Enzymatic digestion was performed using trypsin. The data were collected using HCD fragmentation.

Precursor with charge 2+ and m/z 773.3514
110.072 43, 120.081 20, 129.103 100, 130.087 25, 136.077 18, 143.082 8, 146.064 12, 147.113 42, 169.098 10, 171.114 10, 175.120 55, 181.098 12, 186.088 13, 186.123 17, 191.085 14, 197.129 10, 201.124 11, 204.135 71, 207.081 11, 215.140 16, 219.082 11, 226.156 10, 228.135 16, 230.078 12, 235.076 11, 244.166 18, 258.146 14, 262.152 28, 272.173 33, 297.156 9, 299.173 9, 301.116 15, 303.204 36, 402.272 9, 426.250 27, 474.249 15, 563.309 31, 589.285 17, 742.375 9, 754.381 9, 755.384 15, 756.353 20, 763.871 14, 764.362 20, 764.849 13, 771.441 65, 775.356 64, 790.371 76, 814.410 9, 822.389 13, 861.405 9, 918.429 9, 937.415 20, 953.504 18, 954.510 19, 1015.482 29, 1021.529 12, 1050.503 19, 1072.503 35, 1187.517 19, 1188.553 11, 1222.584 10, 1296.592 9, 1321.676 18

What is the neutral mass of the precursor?
The value is 1544.688 Da, the product of (m/z − 1.00728) and 2.

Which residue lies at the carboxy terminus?
That is arginine (R).

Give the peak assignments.
175.12 (y(1)) | 262.15 (y(2)) | 790.37 (y(8)) | 861.41 (y(9)) | 918.43 (y(10)) | 1015.48 (y(11)) | 1072.50 (y(12)) | 129.10 (a(2)) | 297.16 (internal-GAPA)

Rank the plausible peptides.
VGMADGPGAPASGTDSR (prob. 98%)

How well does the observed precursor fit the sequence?
Theory gives m/z 773.3517; the error is then -0.4 ppm.

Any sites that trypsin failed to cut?
Missed sites: 0.

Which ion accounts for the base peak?
Ion a(2) is the peak at m/z 129.103: the first 2 residues (VG), charge 1+, minus CO.